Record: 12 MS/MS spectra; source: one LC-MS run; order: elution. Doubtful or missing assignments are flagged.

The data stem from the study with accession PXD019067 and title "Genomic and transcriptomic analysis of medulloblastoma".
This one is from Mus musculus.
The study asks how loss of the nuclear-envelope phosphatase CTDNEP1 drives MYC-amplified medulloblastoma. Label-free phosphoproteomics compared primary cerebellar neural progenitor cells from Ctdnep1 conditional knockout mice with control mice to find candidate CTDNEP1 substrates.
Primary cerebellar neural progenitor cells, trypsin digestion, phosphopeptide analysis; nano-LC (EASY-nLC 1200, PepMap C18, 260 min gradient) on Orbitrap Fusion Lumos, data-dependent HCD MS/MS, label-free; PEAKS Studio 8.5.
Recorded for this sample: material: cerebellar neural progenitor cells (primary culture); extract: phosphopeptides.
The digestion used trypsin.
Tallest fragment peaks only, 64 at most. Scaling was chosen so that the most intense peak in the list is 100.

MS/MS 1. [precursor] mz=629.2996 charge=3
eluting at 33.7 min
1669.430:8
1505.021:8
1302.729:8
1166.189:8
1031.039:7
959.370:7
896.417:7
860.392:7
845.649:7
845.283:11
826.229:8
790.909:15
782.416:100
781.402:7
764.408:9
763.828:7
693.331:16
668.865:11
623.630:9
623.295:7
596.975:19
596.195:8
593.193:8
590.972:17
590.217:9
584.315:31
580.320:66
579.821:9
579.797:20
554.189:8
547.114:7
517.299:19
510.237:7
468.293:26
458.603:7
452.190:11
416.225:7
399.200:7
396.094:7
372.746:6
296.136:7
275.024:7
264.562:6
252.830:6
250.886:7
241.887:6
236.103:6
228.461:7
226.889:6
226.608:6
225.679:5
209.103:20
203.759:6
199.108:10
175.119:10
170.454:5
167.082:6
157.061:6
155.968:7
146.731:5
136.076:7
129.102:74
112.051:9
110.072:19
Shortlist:
1. HASSS(+79.97)PESLKPTPAPGSR, probability 65%
2. HASS(+79.97)SPESLKPTPAPGSR, probability 20%
3. something else, probability 15%
Assigned peaks, taking the likeliest candidate:
1669.430:8 [none]
1505.021:8 [none]
1302.729:8 [none]
1166.189:8 [none]
1031.039:7 [none]
959.370:7 [none]
896.417:7 [none]
860.392:7 [none]
845.649:7 [none]
845.283:11 [b8-18]
826.229:8 [none]
790.909:15 [none]
782.416:100 [y8]
781.402:7 [none]
764.408:9 [y8-18]
763.828:7 [none]
693.331:16 [none]
668.865:11 [y13^2+]
623.630:9 [precursor-18^3+ isotope]
623.295:7 [precursor-18^3+]
596.975:19 [none]
596.195:8 [none]
593.193:8 [none]
590.972:17 [none]
590.217:9 [none]
584.315:31 [y6]
580.320:66 [none]
579.821:9 [none]
579.797:20 [none]
554.189:8 [none]
547.114:7 [none]
517.299:19 [none]
510.237:7 [none]
468.293:26 [none]
458.603:7 [none]
452.190:11 [b5-98]
416.225:7 [y4]
399.200:7 [y4-17]
396.094:7 [none]
372.746:6 [none]
296.136:7 [b3]
275.024:7 [none]
264.562:6 [none]
252.830:6 [none]
250.886:7 [none]
241.887:6 [none]
236.103:6 [none]
228.461:7 [none]
226.889:6 [none]
226.608:6 [none]
225.679:5 [none]
209.103:20 [b2]
203.759:6 [none]
199.108:10 [none]
175.119:10 [y1]
170.454:5 [none]
167.082:6 [none]
157.061:6 [none]
155.968:7 [none]
146.731:5 [none]
136.076:7 [none]
129.102:74 [none]
112.051:9 [none]
110.072:19 [imm. H]

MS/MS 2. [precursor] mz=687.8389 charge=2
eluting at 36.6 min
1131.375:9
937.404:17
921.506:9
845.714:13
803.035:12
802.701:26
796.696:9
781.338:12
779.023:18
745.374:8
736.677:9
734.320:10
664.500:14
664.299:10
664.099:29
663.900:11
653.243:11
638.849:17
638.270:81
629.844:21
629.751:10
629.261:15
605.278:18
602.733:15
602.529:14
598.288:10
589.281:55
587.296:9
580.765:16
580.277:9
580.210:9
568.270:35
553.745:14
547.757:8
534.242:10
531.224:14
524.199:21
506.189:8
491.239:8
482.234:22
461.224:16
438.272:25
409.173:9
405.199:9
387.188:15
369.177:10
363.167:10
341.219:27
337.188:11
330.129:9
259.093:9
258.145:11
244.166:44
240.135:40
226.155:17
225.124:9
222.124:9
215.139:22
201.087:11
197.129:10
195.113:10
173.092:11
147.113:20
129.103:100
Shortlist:
1. KGTS(+79.97)PGSELPPPK, probability 60%
2. KGT(+79.97)SPGSELPPPK, probability 30%
Assigned peaks, taking the likeliest candidate:
1131.375:9 [none]
937.404:17 [b9]
921.506:9 [y9]
845.714:13 [none]
803.035:12 [none]
802.701:26 [none]
796.696:9 [none]
781.338:12 [none]
779.023:18 [none]
745.374:8 [none]
736.677:9 [none]
734.320:10 [none]
664.500:14 [none]
664.299:10 [none]
664.099:29 [none]
663.900:11 [none]
653.243:11 [none]
638.849:17 [precursor-98^2+]
638.270:81 [none]
629.844:21 [none]
629.751:10 [none]
629.261:15 [none]
605.278:18 [none]
602.733:15 [none]
602.529:14 [none]
598.288:10 [none]
589.281:55 [none]
587.296:9 [none]
580.765:16 [none]
580.277:9 [none]
580.210:9 [none]
568.270:35 [none]
553.745:14 [none]
547.757:8 [none]
534.242:10 [none]
531.224:14 [none]
524.199:21 [none]
506.189:8 [none]
491.239:8 [none]
482.234:22 [none]
461.224:16 [none]
438.272:25 [y4]
409.173:9 [none]
405.199:9 [none]
387.188:15 [none]
369.177:10 [none]
363.167:10 [none]
341.219:27 [y3]
337.188:11 [none]
330.129:9 [none]
259.093:9 [none]
258.145:11 [none]
244.166:44 [y2]
240.135:40 [none]
226.155:17 [y2-18]
225.124:9 [none]
222.124:9 [none]
215.139:22 [none]
201.087:11 [none]
197.129:10 [none]
195.113:10 [none]
173.092:11 [none]
147.113:20 [y1]
129.103:100 [y1-18]

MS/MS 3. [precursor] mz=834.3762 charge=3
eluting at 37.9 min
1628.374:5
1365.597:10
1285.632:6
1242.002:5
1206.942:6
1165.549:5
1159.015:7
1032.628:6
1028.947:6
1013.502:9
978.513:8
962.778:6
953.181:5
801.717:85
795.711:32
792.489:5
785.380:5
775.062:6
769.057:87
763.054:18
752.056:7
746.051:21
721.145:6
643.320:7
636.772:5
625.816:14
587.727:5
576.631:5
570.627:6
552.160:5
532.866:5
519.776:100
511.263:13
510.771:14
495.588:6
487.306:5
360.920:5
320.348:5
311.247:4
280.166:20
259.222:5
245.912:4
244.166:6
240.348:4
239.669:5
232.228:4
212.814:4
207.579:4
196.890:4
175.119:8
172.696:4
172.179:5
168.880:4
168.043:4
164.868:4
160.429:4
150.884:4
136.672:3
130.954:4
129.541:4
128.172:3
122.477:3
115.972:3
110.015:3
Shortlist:
1. S(+79.97)PITTNHRPS(+79.97)PDPEQQRPQR, probability 50%
2. S(+79.97)PITT(+79.97)NHRPSPDPEQQRPQR, probability 5%
3. something else, probability 45%
Assigned peaks, taking the likeliest candidate:
1628.374:5 [none]
1365.597:10 [b12-98]
1285.632:6 [none]
1242.002:5 [none]
1206.942:6 [none]
1165.549:5 [none]
1159.015:7 [none]
1032.628:6 [none]
1028.947:6 [none]
1013.502:9 [y17-98^2+]
978.513:8 [none]
962.778:6 [none]
953.181:5 [none]
801.717:85 [precursor-98^3+]
795.711:32 [none]
792.489:5 [none]
785.380:5 [none]
775.062:6 [none]
769.057:87 [none]
763.054:18 [none]
752.056:7 [none]
746.051:21 [none]
721.145:6 [none]
643.320:7 [none]
636.772:5 [none]
625.816:14 [y10^2+]
587.727:5 [none]
576.631:5 [none]
570.627:6 [none]
552.160:5 [none]
532.866:5 [none]
519.776:100 [y8^2+]
511.263:13 [y8-17^2+]
510.771:14 [y8-18^2+]
495.588:6 [none]
487.306:5 [none]
360.920:5 [none]
320.348:5 [none]
311.247:4 [none]
280.166:20 [b3-98]
259.222:5 [none]
245.912:4 [none]
244.166:6 [none]
240.348:4 [none]
239.669:5 [none]
232.228:4 [none]
212.814:4 [none]
207.579:4 [none]
196.890:4 [none]
175.119:8 [y1]
172.696:4 [none]
172.179:5 [none]
168.880:4 [none]
168.043:4 [none]
164.868:4 [none]
160.429:4 [none]
150.884:4 [none]
136.672:3 [none]
130.954:4 [none]
129.541:4 [none]
128.172:3 [none]
122.477:3 [none]
115.972:3 [none]
110.015:3 [none]

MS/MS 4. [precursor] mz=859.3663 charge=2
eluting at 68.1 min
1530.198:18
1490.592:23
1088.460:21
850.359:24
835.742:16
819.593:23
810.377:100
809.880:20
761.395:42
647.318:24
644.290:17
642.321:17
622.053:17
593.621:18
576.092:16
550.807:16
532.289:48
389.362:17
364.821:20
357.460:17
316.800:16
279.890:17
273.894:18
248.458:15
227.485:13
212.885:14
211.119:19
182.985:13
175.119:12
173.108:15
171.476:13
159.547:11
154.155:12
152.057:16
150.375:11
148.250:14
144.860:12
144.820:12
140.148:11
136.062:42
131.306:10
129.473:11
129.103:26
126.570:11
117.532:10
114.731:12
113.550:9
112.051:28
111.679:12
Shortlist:
1. ARPTTDS(+79.97)FDDYPPR, probability 90%
Bonds covered: 5 of 13
Assigned peaks:
1530.198:18 [none]
1490.592:23 [y12]
1088.460:21 [b10-98]
850.359:24 [precursor-18^2+]
835.742:16 [none]
819.593:23 [none]
810.377:100 [precursor-98^2+]
809.880:20 [none]
761.395:42 [none]
647.318:24 [y5]
644.290:17 [none]
642.321:17 [b6]
622.053:17 [none]
593.621:18 [none]
576.092:16 [none]
550.807:16 [none]
532.289:48 [y4]
389.362:17 [none]
364.821:20 [none]
357.460:17 [none]
316.800:16 [none]
279.890:17 [none]
273.894:18 [none]
248.458:15 [none]
227.485:13 [none]
212.885:14 [none]
211.119:19 [b2-17]
182.985:13 [none]
175.119:12 [y1]
173.108:15 [none]
171.476:13 [none]
159.547:11 [none]
154.155:12 [none]
152.057:16 [none]
150.375:11 [none]
148.250:14 [none]
144.860:12 [none]
144.820:12 [none]
140.148:11 [none]
136.062:42 [none]
131.306:10 [none]
129.473:11 [none]
129.103:26 [none]
126.570:11 [none]
117.532:10 [none]
114.731:12 [none]
113.550:9 [none]
112.051:28 [none]
111.679:12 [none]

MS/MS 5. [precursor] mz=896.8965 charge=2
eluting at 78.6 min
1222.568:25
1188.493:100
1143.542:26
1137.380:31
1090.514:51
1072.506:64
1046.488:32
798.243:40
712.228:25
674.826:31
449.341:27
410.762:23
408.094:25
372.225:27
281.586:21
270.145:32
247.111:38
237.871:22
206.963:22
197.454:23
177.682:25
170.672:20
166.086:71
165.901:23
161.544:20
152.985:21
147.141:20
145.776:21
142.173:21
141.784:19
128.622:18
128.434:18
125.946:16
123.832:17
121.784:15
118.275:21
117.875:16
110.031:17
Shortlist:
1. VM(+15.99)SSLAPYNSSTS(+79.97)PQK, probability 40%
2. VM(+15.99)SSLAPYNSS(+79.97)TSPQK, probability 10%
3. VM(+15.99)SSLAPYNS(+79.97)STSPQK, probability 5%
4. VM(+15.99)SSLAPYNSST(+79.97)SPQK, probability 5%
5. something else, probability 40%
Assigned peaks, taking the likeliest candidate:
1222.568:25 [none]
1188.493:100 [y10]
1143.542:26 [none]
1137.380:31 [none]
1090.514:51 [y10-98]
1072.506:64 [none]
1046.488:32 [none]
798.243:40 [none]
712.228:25 [none]
674.826:31 [none]
449.341:27 [none]
410.762:23 [none]
408.094:25 [none]
372.225:27 [y3]
281.586:21 [none]
270.145:32 [b3-64]
247.111:38 [b2]
237.871:22 [none]
206.963:22 [none]
197.454:23 [none]
177.682:25 [none]
170.672:20 [none]
166.086:71 [none]
165.901:23 [none]
161.544:20 [none]
152.985:21 [none]
147.141:20 [none]
145.776:21 [none]
142.173:21 [none]
141.784:19 [none]
128.622:18 [none]
128.434:18 [none]
125.946:16 [none]
123.832:17 [none]
121.784:15 [none]
118.275:21 [none]
117.875:16 [none]
110.031:17 [none]

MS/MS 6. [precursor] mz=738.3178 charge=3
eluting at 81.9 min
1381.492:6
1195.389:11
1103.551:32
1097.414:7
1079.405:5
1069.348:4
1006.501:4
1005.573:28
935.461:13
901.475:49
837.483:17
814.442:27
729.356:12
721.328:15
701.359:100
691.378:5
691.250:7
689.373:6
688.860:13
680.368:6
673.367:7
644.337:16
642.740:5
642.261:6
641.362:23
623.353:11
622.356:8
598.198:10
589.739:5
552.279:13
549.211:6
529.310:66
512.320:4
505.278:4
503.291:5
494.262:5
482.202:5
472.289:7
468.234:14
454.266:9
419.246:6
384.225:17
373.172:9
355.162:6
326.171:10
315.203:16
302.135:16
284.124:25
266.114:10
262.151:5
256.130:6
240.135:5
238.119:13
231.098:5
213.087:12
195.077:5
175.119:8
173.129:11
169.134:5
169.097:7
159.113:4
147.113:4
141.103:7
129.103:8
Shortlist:
1. SS(+79.97)SGSEHSTEGSVSLGDGPLSR, probability 20%
2. SSS(+79.97)GSEHSTEGSVSLGDGPLSR, probability 15%
3. SSSGS(+79.97)EHSTEGSVSLGDGPLSR, probability 15%
4. SSSGSEHS(+79.97)TEGSVSLGDGPLSR, probability 15%
5. something else, probability 35%
Assigned peaks, taking the likeliest candidate:
1381.492:6 [b14-18]
1195.389:11 [b12-18]
1103.551:32 [none]
1097.414:7 [none]
1079.405:5 [none]
1069.348:4 [b10]
1006.501:4 [none]
1005.573:28 [none]
935.461:13 [none]
901.475:49 [y9]
837.483:17 [none]
814.442:27 [y8]
729.356:12 [none]
721.328:15 [none]
701.359:100 [y7]
691.378:5 [none]
691.250:7 [b14-18^2+]
689.373:6 [none]
688.860:13 [none]
680.368:6 [none]
673.367:7 [none]
644.337:16 [y6]
642.740:5 [none]
642.261:6 [none]
641.362:23 [none]
623.353:11 [none]
622.356:8 [none]
598.198:10 [b12-18^2+]
589.739:5 [none]
552.279:13 [none]
549.211:6 [none]
529.310:66 [y5]
512.320:4 [none]
505.278:4 [none]
503.291:5 [none]
494.262:5 [none]
482.202:5 [none]
472.289:7 [y4]
468.234:14 [none]
454.266:9 [none]
419.246:6 [none]
384.225:17 [none]
373.172:9 [int EGSV]
355.162:6 [none]
326.171:10 [none]
315.203:16 [none]
302.135:16 [none]
284.124:25 [none]
266.114:10 [none]
262.151:5 [y2]
256.130:6 [none]
240.135:5 [none]
238.119:13 [none]
231.098:5 [none]
213.087:12 [none]
195.077:5 [none]
175.119:8 [y1]
173.129:11 [none]
169.134:5 [none]
169.097:7 [none]
159.113:4 [none]
147.113:4 [none]
141.103:7 [none]
129.103:8 [none]

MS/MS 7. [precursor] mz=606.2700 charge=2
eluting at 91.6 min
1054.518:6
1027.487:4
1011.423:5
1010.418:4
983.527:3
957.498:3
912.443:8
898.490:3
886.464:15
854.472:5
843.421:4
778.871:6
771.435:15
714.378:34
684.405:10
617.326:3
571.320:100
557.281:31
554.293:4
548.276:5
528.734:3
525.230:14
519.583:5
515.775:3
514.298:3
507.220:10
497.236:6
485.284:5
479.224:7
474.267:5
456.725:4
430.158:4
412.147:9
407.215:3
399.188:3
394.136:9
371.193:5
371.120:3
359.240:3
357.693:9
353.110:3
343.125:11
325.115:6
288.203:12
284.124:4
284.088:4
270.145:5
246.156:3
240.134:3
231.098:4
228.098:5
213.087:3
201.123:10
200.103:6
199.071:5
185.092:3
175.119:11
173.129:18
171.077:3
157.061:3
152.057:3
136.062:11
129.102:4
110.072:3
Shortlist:
1. S(+79.97)SADSLPGELR, probability 55%
2. SS(+79.97)ADSLPGELR, probability 40%
Assigned peaks, taking the likeliest candidate:
1054.518:6 [none]
1027.487:4 [none]
1011.423:5 [none]
1010.418:4 [none]
983.527:3 [none]
957.498:3 [y9]
912.443:8 [none]
898.490:3 [none]
886.464:15 [y8]
854.472:5 [none]
843.421:4 [none]
778.871:6 [none]
771.435:15 [y7]
714.378:34 [none]
684.405:10 [y6]
617.326:3 [none]
571.320:100 [y5]
557.281:31 [precursor-98^2+]
554.293:4 [y5-17]
548.276:5 [none]
528.734:3 [none]
525.230:14 [none]
519.583:5 [none]
515.775:3 [none]
514.298:3 [none]
507.220:10 [none]
497.236:6 [none]
485.284:5 [none]
479.224:7 [none]
474.267:5 [y4]
456.725:4 [none]
430.158:4 [b5-98]
412.147:9 [none]
407.215:3 [none]
399.188:3 [none]
394.136:9 [none]
371.193:5 [none]
371.120:3 [none]
359.240:3 [none]
357.693:9 [none]
353.110:3 [none]
343.125:11 [b4-98]
325.115:6 [none]
288.203:12 [y2]
284.124:4 [int PGE]
284.088:4 [none]
270.145:5 [none]
246.156:3 [none]
240.134:3 [none]
231.098:4 [none]
228.098:5 [b3-98]
213.087:3 [none]
201.123:10 [int SL]
200.103:6 [none]
199.071:5 [none]
185.092:3 [none]
175.119:11 [y1]
173.129:18 [int SL-28]
171.077:3 [none]
157.061:3 [b2-98]
152.057:3 [none]
136.062:11 [none]
129.102:4 [none]
110.072:3 [none]

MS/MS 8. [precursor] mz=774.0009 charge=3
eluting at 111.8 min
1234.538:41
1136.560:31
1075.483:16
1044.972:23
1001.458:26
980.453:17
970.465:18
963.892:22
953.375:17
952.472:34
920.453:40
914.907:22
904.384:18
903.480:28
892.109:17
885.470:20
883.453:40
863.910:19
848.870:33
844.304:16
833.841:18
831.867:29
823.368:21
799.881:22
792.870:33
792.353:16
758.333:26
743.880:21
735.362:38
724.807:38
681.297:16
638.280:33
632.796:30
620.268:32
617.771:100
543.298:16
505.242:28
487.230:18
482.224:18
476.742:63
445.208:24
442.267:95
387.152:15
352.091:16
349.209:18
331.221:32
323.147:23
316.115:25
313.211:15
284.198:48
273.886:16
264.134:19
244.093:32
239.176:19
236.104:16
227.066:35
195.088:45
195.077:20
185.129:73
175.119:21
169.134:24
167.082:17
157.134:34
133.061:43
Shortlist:
1. SS(+79.97)PPATDPGPVPSS(+79.97)PSQEPPTK, probability 45%
2. S(+79.97)SPPATDPGPVPSS(+79.97)PSQEPPTK, probability 40%
3. something else, probability 15%
Assigned peaks, taking the likeliest candidate:
1234.538:41 [y11]
1136.560:31 [y11-98]
1075.483:16 [none]
1044.972:23 [none]
1001.458:26 [none]
980.453:17 [none]
970.465:18 [none]
963.892:22 [none]
953.375:17 [none]
952.472:34 [y9-98]
920.453:40 [none]
914.907:22 [none]
904.384:18 [none]
903.480:28 [none]
892.109:17 [none]
885.470:20 [none]
883.453:40 [y8]
863.910:19 [none]
848.870:33 [none]
844.304:16 [none]
833.841:18 [none]
831.867:29 [none]
823.368:21 [none]
799.881:22 [none]
792.870:33 [y15^2+]
792.353:16 [b9-98]
758.333:26 [none]
743.880:21 [y15-98^2+]
735.362:38 [none]
724.807:38 [none]
681.297:16 [none]
638.280:33 [b7-98]
632.796:30 [none]
620.268:32 [none]
617.771:100 [y11^2+]
543.298:16 [none]
505.242:28 [none]
487.230:18 [none]
482.224:18 [int PPATD]
476.742:63 [y9-98^2+]
445.208:24 [none]
442.267:95 [y4]
387.152:15 [none]
352.091:16 [b3]
349.209:18 [none]
331.221:32 [none]
323.147:23 [none]
316.115:25 [none]
313.211:15 [none]
284.198:48 [none]
273.886:16 [none]
264.134:19 [none]
244.093:32 [none]
239.176:19 [none]
236.104:16 [none]
227.066:35 [none]
195.088:45 [none]
195.077:20 [none]
185.129:73 [none]
175.119:21 [none]
169.134:24 [none]
167.082:17 [none]
157.134:34 [none]
133.061:43 [none]

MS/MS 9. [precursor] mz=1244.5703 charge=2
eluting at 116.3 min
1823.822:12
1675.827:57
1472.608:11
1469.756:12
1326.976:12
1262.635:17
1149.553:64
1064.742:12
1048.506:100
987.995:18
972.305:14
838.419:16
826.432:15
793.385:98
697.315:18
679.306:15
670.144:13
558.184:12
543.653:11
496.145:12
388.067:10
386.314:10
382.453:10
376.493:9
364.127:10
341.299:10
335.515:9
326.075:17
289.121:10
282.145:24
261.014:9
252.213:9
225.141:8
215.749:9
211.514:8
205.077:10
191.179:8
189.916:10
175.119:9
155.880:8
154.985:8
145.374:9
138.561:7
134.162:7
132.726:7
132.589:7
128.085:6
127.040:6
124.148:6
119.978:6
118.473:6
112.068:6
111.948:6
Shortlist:
1. S(+79.97)GTSTPTTPGSTAITPGTPPSYSSR, probability 45%
2. SGT(+79.97)STPTTPGSTAITPGTPPSYSSR, probability 25%
3. SGTST(+79.97)PTTPGSTAITPGTPPSYSSR, probability 10%
4. something else, probability 20%
Assigned peaks, taking the likeliest candidate:
1823.822:12 [none]
1675.827:57 [y17]
1472.608:11 [none]
1469.756:12 [none]
1326.976:12 [none]
1262.635:17 [y12]
1149.553:64 [y11]
1064.742:12 [none]
1048.506:100 [y10]
987.995:18 [y20^2+]
972.305:14 [none]
838.419:16 [y17^2+]
826.432:15 [none]
793.385:98 [y7]
697.315:18 [none]
679.306:15 [y6-17]
670.144:13 [none]
558.184:12 [none]
543.653:11 [none]
496.145:12 [b5-18]
388.067:10 [none]
386.314:10 [none]
382.453:10 [none]
376.493:9 [none]
364.127:10 [none]
341.299:10 [none]
335.515:9 [none]
326.075:17 [b3]
289.121:10 [none]
282.145:24 [int PPS]
261.014:9 [none]
252.213:9 [none]
225.141:8 [none]
215.749:9 [none]
211.514:8 [none]
205.077:10 [none]
191.179:8 [none]
189.916:10 [none]
175.119:9 [y1]
155.880:8 [none]
154.985:8 [none]
145.374:9 [none]
138.561:7 [none]
134.162:7 [none]
132.726:7 [none]
132.589:7 [none]
128.085:6 [none]
127.040:6 [none]
124.148:6 [none]
119.978:6 [none]
118.473:6 [none]
112.068:6 [none]
111.948:6 [none]

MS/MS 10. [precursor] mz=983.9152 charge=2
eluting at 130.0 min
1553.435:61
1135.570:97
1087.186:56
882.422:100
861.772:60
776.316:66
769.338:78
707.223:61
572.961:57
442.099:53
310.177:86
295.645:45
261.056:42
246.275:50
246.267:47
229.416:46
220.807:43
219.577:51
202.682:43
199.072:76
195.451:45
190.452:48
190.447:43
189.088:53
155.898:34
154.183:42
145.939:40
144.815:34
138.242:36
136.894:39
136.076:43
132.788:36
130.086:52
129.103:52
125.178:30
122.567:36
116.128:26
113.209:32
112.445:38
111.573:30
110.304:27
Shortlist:
1. DTETGTEAS(+79.97)ILGESGEYK, probability 55%
2. something else, probability 45%
Assigned peaks:
1553.435:61 [none]
1135.570:97 [y11-98]
1087.186:56 [none]
882.422:100 [y8]
861.772:60 [none]
776.316:66 [none]
769.338:78 [y7]
707.223:61 [none]
572.961:57 [none]
442.099:53 [none]
310.177:86 [y2]
295.645:45 [none]
261.056:42 [none]
246.275:50 [none]
246.267:47 [none]
229.416:46 [none]
220.807:43 [none]
219.577:51 [none]
202.682:43 [none]
199.072:76 [b2-18]
195.451:45 [none]
190.452:48 [none]
190.447:43 [none]
189.088:53 [a2]
155.898:34 [none]
154.183:42 [none]
145.939:40 [none]
144.815:34 [none]
138.242:36 [none]
136.894:39 [none]
136.076:43 [imm. Y]
132.788:36 [none]
130.086:52 [y1-17]
129.103:52 [y1-18]
125.178:30 [none]
122.567:36 [none]
116.128:26 [none]
113.209:32 [none]
112.445:38 [none]
111.573:30 [none]
110.304:27 [none]

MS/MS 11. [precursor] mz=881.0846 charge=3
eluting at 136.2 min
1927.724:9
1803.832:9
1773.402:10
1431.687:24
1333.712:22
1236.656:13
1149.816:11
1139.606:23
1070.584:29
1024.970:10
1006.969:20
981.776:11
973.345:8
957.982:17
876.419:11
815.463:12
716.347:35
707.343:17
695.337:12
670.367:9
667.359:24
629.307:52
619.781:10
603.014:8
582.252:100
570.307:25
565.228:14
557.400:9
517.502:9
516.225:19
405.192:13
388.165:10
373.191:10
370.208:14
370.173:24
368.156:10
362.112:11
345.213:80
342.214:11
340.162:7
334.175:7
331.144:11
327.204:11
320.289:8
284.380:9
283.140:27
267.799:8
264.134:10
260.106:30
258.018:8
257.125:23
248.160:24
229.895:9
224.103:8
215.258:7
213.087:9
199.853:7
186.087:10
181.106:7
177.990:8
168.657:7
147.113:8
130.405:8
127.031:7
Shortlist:
1. MQAGQIPGQSPDPPS(+79.97)PGTGSVNIPTK, probability 99%
Bonds covered: 11 of 25
Assigned peaks:
1927.724:9 [none]
1803.832:9 [none]
1773.402:10 [none]
1431.687:24 [y14]
1333.712:22 [y14-98]
1236.656:13 [y13-98]
1149.816:11 [none]
1139.606:23 [y12-98]
1070.584:29 [y11]
1024.970:10 [none]
1006.969:20 [y20^2+]
981.776:11 [none]
973.345:8 [none]
957.982:17 [y20-98^2+]
876.419:11 [none]
815.463:12 [y8]
716.347:35 [y14^2+]
707.343:17 [y14-18^2+]
695.337:12 [none]
670.367:9 [none]
667.359:24 [y14-98^2+]
629.307:52 [b6]
619.781:10 [none]
603.014:8 [none]
582.252:100 [int PGQSPD]
570.307:25 [y12-98^2+]
565.228:14 [none]
557.400:9 [none]
517.502:9 [none]
516.225:19 [b5]
405.192:13 [none]
388.165:10 [b4]
373.191:10 [none]
370.208:14 [int AGQI]
370.173:24 [int PGQS]
368.156:10 [none]
362.112:11 [int PPS(+79.97)]
345.213:80 [y3]
342.214:11 [none]
340.162:7 [none]
334.175:7 [none]
331.144:11 [b3]
327.204:11 [y3-18]
320.289:8 [none]
284.380:9 [none]
283.140:27 [int PGQ]
267.799:8 [none]
264.134:10 [none]
260.106:30 [b2]
258.018:8 [none]
257.125:23 [int QAG]
248.160:24 [y2]
229.895:9 [none]
224.103:8 [none]
215.258:7 [none]
213.087:9 [int PD]
199.853:7 [none]
186.087:10 [int GQ]
181.106:7 [none]
177.990:8 [none]
168.657:7 [none]
147.113:8 [y1]
130.405:8 [none]
127.031:7 [none]

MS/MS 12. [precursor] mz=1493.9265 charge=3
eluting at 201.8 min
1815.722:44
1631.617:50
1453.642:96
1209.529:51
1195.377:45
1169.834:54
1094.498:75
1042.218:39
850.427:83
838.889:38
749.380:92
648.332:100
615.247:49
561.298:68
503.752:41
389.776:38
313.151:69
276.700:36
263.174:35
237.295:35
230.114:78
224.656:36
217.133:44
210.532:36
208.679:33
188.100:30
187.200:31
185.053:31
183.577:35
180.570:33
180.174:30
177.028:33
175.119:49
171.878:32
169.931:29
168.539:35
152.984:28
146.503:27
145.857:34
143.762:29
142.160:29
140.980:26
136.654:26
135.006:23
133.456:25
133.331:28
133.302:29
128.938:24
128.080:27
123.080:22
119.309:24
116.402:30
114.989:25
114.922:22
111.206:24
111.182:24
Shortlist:
1. TQT(+79.97)YPTDWSDDESNNPFSSTDANGDSNPFDEDTTSGTEVR, probability 25%
2. TQTYPTDWS(+79.97)DDESNNPFSSTDANGDSNPFDEDTTSGTEVR, probability 20%
3. TQTYPT(+79.97)DWSDDESNNPFSSTDANGDSNPFDEDTTSGTEVR, probability 15%
4. TQTYPTDWSDDESNNPFSSTDANGDS(+79.97)NPFDEDTTSGTEVR, probability 10%
5. something else, probability 30%
Assigned peaks, taking the likeliest candidate:
1815.722:44 [none]
1631.617:50 [none]
1453.642:96 [y13]
1209.529:51 [y11]
1195.377:45 [none]
1169.834:54 [none]
1094.498:75 [y10]
1042.218:39 [none]
850.427:83 [y8]
838.889:38 [none]
749.380:92 [y7]
648.332:100 [y6]
615.247:49 [none]
561.298:68 [y5]
503.752:41 [none]
389.776:38 [none]
313.151:69 [b3-98]
276.700:36 [none]
263.174:35 [none]
237.295:35 [none]
230.114:78 [b2]
224.656:36 [none]
217.133:44 [none]
210.532:36 [none]
208.679:33 [none]
188.100:30 [none]
187.200:31 [none]
185.053:31 [none]
183.577:35 [none]
180.570:33 [none]
180.174:30 [none]
177.028:33 [none]
175.119:49 [y1]
171.878:32 [none]
169.931:29 [none]
168.539:35 [none]
152.984:28 [none]
146.503:27 [none]
145.857:34 [none]
143.762:29 [none]
142.160:29 [none]
140.980:26 [none]
136.654:26 [none]
135.006:23 [none]
133.456:25 [none]
133.331:28 [none]
133.302:29 [none]
128.938:24 [none]
128.080:27 [none]
123.080:22 [none]
119.309:24 [none]
116.402:30 [none]
114.989:25 [none]
114.922:22 [none]
111.206:24 [none]
111.182:24 [none]